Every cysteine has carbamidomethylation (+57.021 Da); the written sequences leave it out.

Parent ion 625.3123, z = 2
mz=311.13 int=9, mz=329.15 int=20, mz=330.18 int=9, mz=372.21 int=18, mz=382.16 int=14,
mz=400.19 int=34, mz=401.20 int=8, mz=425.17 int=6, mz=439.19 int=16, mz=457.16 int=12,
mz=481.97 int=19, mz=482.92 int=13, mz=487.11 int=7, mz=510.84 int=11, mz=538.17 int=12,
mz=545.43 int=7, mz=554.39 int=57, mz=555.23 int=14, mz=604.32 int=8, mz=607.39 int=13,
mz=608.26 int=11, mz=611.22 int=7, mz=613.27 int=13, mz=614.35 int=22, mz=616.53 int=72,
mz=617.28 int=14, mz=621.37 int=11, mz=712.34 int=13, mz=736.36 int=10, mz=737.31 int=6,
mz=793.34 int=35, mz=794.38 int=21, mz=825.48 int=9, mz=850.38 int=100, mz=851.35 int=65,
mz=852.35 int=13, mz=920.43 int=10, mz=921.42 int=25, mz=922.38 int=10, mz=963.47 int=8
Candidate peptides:
1. AASGLGGDPTFTR | 0.99
Mods: none
Ion assignments: y5 = 621.37, y6 = 736.36, y7 = 793.34, y8 = 850.38, y9 = 963.47, y10^2 = 510.84, y11^2 = 554.39, b5 = 400.19, b6 = 457.16, y5-NH3 = 604.32, y11-H2O^2 = 545.43, b5-H2O = 382.16, b6-H2O = 439.19, b8-H2O = 611.22, a5 = 372.21, prec-H2O^2 = 616.53, b5 iso1 = 401.20, y7 iso1 = 794.38, y8 iso1 = 851.35

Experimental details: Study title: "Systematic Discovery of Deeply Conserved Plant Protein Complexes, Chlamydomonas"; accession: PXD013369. Sample organism: Chlamydomonas reinhardtii. For digestion, trypsin was used. Expect fragment mass errors of up to 0.5 m/z.